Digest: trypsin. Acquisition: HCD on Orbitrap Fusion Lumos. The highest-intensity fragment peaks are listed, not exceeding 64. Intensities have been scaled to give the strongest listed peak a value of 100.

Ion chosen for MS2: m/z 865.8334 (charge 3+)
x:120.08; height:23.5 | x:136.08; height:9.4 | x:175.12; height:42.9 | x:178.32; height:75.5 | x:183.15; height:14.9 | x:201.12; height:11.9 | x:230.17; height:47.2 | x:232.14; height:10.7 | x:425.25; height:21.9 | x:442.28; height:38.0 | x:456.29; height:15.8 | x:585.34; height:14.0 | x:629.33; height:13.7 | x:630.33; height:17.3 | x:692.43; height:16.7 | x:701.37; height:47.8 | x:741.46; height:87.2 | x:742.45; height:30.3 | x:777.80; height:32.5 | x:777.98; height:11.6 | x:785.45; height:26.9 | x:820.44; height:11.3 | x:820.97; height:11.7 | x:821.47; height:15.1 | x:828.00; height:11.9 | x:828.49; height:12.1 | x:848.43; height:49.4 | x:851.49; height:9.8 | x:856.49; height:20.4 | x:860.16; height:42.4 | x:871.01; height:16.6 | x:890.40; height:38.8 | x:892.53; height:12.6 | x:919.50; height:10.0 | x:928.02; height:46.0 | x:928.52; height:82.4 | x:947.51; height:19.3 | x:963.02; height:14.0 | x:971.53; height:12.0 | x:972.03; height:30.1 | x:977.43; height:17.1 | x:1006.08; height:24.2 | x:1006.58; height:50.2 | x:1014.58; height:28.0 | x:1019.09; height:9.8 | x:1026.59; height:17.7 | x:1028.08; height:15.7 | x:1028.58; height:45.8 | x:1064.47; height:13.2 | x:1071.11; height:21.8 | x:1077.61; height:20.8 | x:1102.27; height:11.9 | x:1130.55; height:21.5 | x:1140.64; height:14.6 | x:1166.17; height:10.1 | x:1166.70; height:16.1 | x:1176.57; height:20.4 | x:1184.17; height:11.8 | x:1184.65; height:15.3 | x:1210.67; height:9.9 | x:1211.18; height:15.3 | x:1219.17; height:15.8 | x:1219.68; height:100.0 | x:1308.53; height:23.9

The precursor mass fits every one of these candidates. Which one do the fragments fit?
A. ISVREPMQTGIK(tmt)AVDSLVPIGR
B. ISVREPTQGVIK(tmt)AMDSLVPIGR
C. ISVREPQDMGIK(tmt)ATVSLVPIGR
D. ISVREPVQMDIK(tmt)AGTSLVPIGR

A.

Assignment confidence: 0.99
Peak annotations: 175.12 = y1; 201.12 = b2; 230.17 = whole tag; 232.14 = y2; 425.25 = y4-NH3; 442.28 = y4; 456.29 = b4; 585.34 = b5; 692.43 = y11^2; 741.46 = y7; 785.45 = b12^2; 820.97 = b13^2; 821.47 = b13^2 isotope; 828.00 = y14^2; 856.49 = y8; 860.16 = prec-NH3^3; 919.50 = b15-NH3^2; 928.02 = b15^2; 928.52 = b15^2 isotope; 963.02 = b16-NH3^2; 971.53 = b16^2; 1006.08 = y17^2; 1006.58 = y17^2 isotope; 1026.59 = y10; 1028.08 = b17^2; 1077.61 = b18^2; 1211.18 = b21^2